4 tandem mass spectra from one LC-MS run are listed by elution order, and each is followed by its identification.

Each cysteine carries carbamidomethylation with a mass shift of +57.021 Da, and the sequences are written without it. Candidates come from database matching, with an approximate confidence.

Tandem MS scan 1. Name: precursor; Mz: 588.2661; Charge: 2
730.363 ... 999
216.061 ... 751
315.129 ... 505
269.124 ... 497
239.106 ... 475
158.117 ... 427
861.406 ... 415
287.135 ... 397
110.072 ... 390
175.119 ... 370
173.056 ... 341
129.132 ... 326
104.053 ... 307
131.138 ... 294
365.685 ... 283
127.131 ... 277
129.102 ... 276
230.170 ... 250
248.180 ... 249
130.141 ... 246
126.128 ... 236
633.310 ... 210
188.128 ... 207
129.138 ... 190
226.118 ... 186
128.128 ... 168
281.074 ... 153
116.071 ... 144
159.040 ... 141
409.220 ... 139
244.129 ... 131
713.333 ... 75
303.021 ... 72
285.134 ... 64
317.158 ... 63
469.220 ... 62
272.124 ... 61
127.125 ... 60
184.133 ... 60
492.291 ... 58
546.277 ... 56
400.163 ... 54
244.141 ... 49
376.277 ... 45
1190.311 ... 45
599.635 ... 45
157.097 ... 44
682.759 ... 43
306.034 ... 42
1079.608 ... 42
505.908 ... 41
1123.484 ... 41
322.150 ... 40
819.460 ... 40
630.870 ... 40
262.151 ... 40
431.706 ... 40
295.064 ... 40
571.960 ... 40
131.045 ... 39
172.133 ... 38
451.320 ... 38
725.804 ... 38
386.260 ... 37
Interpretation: [Carbamyl]-N[Deamidated]GVMPSHFSR
Probability correct: 99%
Theoretical neutral mass: 1174.5189 Da
Cleavages seen: 9 of 9
Explained peaks:
730.363 ... 999 = y6+
216.061 ... 751 = b2+
315.129 ... 505 = b3+
269.124 ... 497 = none
239.106 ... 475 = none
158.117 ... 427 = none
861.406 ... 415 = y7+
287.135 ... 397 = a3+
110.072 ... 390 = imm. H
175.119 ... 370 = y1+
173.056 ... 341 = none
129.132 ... 326 = none
104.053 ... 307 = imm. M
131.138 ... 294 = none
365.685 ... 283 = y6++
127.131 ... 277 = none
129.102 ... 276 = internal GV-CO
230.170 ... 250 = none
248.180 ... 249 = none
130.141 ... 246 = none
126.128 ... 236 = none
633.310 ... 210 = y5+
188.128 ... 207 = none
129.138 ... 190 = none
226.118 ... 186 = none
128.128 ... 168 = none
281.074 ... 153 = none
116.071 ... 144 = none
159.040 ... 141 = b1+
409.220 ... 139 = y3+
244.129 ... 131 = none
713.333 ... 75 = y6-NH3+
303.021 ... 72 = none
285.134 ... 64 = internal HF
317.158 ... 63 = y5++
469.220 ... 62 = internal PSHF
272.124 ... 61 = none
127.125 ... 60 = none
184.133 ... 60 = none
492.291 ... 58 = none
546.277 ... 56 = y4+
400.163 ... 54 = none
244.141 ... 49 = y2-H2O+
376.277 ... 45 = none
1190.311 ... 45 = none
599.635 ... 45 = none
157.097 ... 44 = internal GV
682.759 ... 43 = none
306.034 ... 42 = none
1079.608 ... 42 = none
505.908 ... 41 = none
1123.484 ... 41 = none
322.150 ... 40 = internal PSH
819.460 ... 40 = none
630.870 ... 40 = none
262.151 ... 40 = y2+
431.706 ... 40 = none
295.064 ... 40 = none
571.960 ... 40 = none
131.045 ... 39 = a1+
172.133 ... 38 = none
451.320 ... 38 = none
725.804 ... 38 = none
386.260 ... 37 = none

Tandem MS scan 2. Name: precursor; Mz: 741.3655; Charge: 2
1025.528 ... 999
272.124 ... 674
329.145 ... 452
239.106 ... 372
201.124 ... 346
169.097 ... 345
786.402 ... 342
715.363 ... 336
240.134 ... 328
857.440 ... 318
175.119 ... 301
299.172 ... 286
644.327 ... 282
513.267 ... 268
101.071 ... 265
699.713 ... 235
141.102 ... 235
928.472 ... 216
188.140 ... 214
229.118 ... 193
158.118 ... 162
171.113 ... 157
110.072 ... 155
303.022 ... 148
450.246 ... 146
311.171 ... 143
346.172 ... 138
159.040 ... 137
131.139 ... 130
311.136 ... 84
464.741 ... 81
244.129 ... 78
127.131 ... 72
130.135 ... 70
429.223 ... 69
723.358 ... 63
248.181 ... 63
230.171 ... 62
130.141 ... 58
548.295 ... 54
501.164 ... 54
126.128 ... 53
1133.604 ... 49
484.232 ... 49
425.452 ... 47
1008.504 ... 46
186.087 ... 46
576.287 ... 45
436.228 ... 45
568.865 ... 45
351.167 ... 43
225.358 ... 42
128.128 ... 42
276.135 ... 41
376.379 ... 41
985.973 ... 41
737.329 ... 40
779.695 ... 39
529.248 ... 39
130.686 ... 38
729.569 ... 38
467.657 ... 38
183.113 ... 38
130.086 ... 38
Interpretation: [Carbamyl]-DLGQPAAAAGHFQR
Probability correct: 99%
Theoretical neutral mass: 1480.7171 Da
Cleavages seen: 11 of 13
Explained peaks:
1025.528 ... 999 = y10+
272.124 ... 674 = b2+
329.145 ... 452 = b3+
239.106 ... 372 = none
201.124 ... 346 = none
169.097 ... 345 = internal PA
786.402 ... 342 = y7+
715.363 ... 336 = y6+
240.134 ... 328 = internal PAA
857.440 ... 318 = y8+
175.119 ... 301 = y1+
299.172 ... 286 = internal LGQ
644.327 ... 282 = y5+
513.267 ... 268 = y10++
101.071 ... 265 = imm. Q
699.713 ... 235 = none
141.102 ... 235 = internal PA-CO
928.472 ... 216 = y9+
188.140 ... 214 = none
229.118 ... 193 = none
158.118 ... 162 = none
171.113 ... 157 = internal LG
110.072 ... 155 = imm. H
303.022 ... 148 = none
450.246 ... 146 = y3+
311.171 ... 143 = internal PAAA
346.172 ... 138 = none
159.040 ... 137 = b1+
131.139 ... 130 = none
311.136 ... 84 = b3-H2O+
464.741 ... 81 = y9++
244.129 ... 78 = a2+
127.131 ... 72 = none
130.135 ... 70 = none
429.223 ... 69 = y8++
723.358 ... 63 = none
248.181 ... 63 = none
230.171 ... 62 = none
130.141 ... 58 = none
548.295 ... 54 = none
501.164 ... 54 = none
126.128 ... 53 = none
1133.604 ... 49 = none
484.232 ... 49 = none
425.452 ... 47 = none
1008.504 ... 46 = y10-NH3+
186.087 ... 46 = internal GQ
576.287 ... 45 = none
436.228 ... 45 = none
568.865 ... 45 = none
351.167 ... 43 = none
225.358 ... 42 = none
128.128 ... 42 = none
276.135 ... 41 = internal FQ
376.379 ... 41 = none
985.973 ... 41 = none
737.329 ... 40 = none
779.695 ... 39 = none
529.248 ... 39 = none
130.686 ... 38 = none
729.569 ... 38 = none
467.657 ... 38 = none
183.113 ... 38 = none
130.086 ... 38 = none

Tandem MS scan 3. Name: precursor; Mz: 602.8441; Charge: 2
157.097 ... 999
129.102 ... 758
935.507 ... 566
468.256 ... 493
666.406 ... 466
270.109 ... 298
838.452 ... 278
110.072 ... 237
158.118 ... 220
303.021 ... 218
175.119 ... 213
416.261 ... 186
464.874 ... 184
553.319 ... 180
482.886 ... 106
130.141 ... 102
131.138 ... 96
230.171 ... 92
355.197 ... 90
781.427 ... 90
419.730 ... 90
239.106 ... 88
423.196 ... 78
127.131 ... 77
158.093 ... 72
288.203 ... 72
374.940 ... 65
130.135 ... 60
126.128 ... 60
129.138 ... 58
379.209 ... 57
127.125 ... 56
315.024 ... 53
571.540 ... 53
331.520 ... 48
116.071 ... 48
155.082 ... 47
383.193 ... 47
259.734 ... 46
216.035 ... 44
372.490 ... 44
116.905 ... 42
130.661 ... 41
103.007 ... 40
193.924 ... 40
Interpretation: [Carbamyl]-LLPGDIHQIR
Probability correct: 99%
Theoretical neutral mass: 1203.6724 Da
Cleavages seen: 9 of 9
Explained peaks:
157.097 ... 999 = b1+
129.102 ... 758 = a1+
935.507 ... 566 = y8+
468.256 ... 493 = y8++
666.406 ... 466 = y5+
270.109 ... 298 = internal PGD
838.452 ... 278 = y7+
110.072 ... 237 = imm. H
158.118 ... 220 = none
303.021 ... 218 = none
175.119 ... 213 = y1+
416.261 ... 186 = y3+
464.874 ... 184 = none
553.319 ... 180 = y4+
482.886 ... 106 = none
130.141 ... 102 = none
131.138 ... 96 = none
230.171 ... 92 = none
355.197 ... 90 = none
781.427 ... 90 = y6+
419.730 ... 90 = y7++
239.106 ... 88 = none
423.196 ... 78 = internal GDIH
127.131 ... 77 = none
158.093 ... 72 = y1-NH3+
288.203 ... 72 = y2+
374.940 ... 65 = none
130.135 ... 60 = none
126.128 ... 60 = none
129.138 ... 58 = none
379.209 ... 57 = internal IHQ
127.125 ... 56 = none
315.024 ... 53 = none
571.540 ... 53 = none
331.520 ... 48 = none
116.071 ... 48 = none
155.082 ... 47 = internal PG
383.193 ... 47 = internal LPGD
259.734 ... 46 = none
216.035 ... 44 = none
372.490 ... 44 = none
116.905 ... 42 = none
130.661 ... 41 = none
103.007 ... 40 = none
193.924 ... 40 = none

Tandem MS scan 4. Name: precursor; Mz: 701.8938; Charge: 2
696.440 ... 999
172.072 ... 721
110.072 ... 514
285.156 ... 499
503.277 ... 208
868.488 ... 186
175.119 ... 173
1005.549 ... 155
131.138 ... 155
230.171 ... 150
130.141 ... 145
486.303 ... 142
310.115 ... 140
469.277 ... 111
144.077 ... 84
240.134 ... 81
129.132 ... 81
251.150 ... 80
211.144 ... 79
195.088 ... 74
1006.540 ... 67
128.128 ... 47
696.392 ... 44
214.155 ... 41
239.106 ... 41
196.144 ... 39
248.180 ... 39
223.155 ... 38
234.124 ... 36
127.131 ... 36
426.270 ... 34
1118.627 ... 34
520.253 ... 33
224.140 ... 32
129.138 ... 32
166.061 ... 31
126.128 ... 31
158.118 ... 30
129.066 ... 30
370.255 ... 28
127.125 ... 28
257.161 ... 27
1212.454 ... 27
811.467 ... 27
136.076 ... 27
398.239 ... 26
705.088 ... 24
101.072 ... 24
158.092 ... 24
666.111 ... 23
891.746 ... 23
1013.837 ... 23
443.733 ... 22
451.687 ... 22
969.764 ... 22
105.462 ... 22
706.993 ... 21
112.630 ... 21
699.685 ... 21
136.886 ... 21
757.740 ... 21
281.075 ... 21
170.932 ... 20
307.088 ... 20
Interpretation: [Carbamyl]-QILHGDPLPLTR
Probability correct: 99%
Theoretical neutral mass: 1401.7728 Da
Cleavages seen: 8 of 11
Explained peaks:
696.440 ... 999 = y6+
172.072 ... 721 = b1+
110.072 ... 514 = imm. H
285.156 ... 499 = b2+
503.277 ... 208 = y9++
868.488 ... 186 = y8+
175.119 ... 173 = y1+
1005.549 ... 155 = y9+
131.138 ... 155 = none
230.171 ... 150 = none
130.141 ... 145 = none
486.303 ... 142 = y4+
310.115 ... 140 = internal HGD
469.277 ... 111 = y4-NH3+
144.077 ... 84 = a1+
240.134 ... 81 = none
129.132 ... 81 = none
251.150 ... 80 = internal LH
211.144 ... 79 = internal PL
195.088 ... 74 = internal HG
1006.540 ... 67 = none
128.128 ... 47 = none
696.392 ... 44 = none
214.155 ... 41 = none
239.106 ... 41 = none
196.144 ... 39 = none
248.180 ... 39 = none
223.155 ... 38 = internal LH-CO
234.124 ... 36 = none
127.131 ... 36 = none
426.270 ... 34 = none
1118.627 ... 34 = y10+
520.253 ... 33 = none
224.140 ... 32 = none
129.138 ... 32 = none
166.061 ... 31 = none
126.128 ... 31 = none
158.118 ... 30 = none
129.066 ... 30 = none
370.255 ... 28 = none
127.125 ... 28 = none
257.161 ... 27 = a2+
1212.454 ... 27 = none
811.467 ... 27 = y7+
136.076 ... 27 = none
398.239 ... 26 = b3+
705.088 ... 24 = none
101.072 ... 24 = imm. Q
158.092 ... 24 = y1-NH3+
666.111 ... 23 = none
891.746 ... 23 = none
1013.837 ... 23 = none
443.733 ... 22 = none
451.687 ... 22 = none
969.764 ... 22 = none
105.462 ... 22 = none
706.993 ... 21 = none
112.630 ... 21 = none
699.685 ... 21 = none
136.886 ... 21 = none
757.740 ... 21 = none
281.075 ... 21 = none
170.932 ... 20 = none
307.088 ... 20 = none

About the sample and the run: The sample comes from Homo sapiens. Human lung cancer cell line U1810 was transfected with a miR-372-3p mimic (AAGUGC seed motif) or a control siRNA, in biological triplicate. Proteome changes were measured by TMT-10plex labelling with HiRIEF fractionation to find targets of AAGUGC-microRNAs. Sample details: strain: U1810; material: lung cancer cell line cells; time: 32 h after transfection; method: TMT-10plex, HiRIEF, Q Exactive. Proteolysis was carried out with trypsin. MS2 fragmentation method: HCD.